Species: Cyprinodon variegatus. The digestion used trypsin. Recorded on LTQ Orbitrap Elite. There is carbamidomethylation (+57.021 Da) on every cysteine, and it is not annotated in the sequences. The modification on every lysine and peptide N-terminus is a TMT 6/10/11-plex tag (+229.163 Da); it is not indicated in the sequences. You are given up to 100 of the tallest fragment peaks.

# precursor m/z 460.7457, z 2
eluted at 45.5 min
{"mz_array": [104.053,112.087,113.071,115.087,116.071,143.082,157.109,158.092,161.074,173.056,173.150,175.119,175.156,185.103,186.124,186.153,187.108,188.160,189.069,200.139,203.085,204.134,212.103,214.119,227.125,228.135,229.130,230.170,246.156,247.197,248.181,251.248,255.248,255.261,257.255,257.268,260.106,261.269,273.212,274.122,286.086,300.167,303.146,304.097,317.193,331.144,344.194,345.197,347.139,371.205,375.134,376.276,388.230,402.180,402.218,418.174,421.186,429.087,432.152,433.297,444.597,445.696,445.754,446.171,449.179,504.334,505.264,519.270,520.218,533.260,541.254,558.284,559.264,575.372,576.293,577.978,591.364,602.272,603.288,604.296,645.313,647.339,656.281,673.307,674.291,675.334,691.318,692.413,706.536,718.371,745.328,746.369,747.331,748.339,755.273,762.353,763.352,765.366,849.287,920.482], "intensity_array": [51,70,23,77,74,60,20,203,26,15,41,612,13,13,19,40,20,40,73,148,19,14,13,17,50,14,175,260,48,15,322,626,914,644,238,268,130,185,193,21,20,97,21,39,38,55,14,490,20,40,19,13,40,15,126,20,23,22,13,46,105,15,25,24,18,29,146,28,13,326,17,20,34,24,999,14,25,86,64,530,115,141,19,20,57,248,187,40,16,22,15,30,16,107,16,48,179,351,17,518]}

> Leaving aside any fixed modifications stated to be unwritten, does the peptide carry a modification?
Yes, namely deamidation on N1.

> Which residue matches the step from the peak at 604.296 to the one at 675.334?
The distance between the peaks is 71.038, which fits the residue mass of alanine (A), 71.037.

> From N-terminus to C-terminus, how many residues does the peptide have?
A total of 7 residues.

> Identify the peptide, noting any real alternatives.
N[Deamidated]GMAAAR, probability 0.99

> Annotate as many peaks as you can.
175.119 -> y_1, 246.156 -> y_2, 317.193 -> y_3, 388.230 -> y_4, 519.270 -> y_5, 576.293 -> y_6, 345.197 -> b_1, 402.218 -> b_2, 533.260 -> b_3, 604.296 -> b_4, 675.334 -> b_5, 746.369 -> b_6, 157.109 -> y_1-H2O, 158.092 -> y_1-NH3, 229.130 -> y_2-NH3, 300.167 -> y_3-NH3, 371.205 -> y_4-NH3, 559.264 -> y_6-NH3, 505.264 -> a_3, 647.339 -> a_5, 718.371 -> a_6, 920.482 -> p, 214.119 -> AAA internal, 260.106 -> GMA internal, 274.122 -> MAA internal, 331.144 -> GMAA internal, 104.053 -> M immonium, 112.087 -> R-NH3 immonium, 230.170 -> whole tag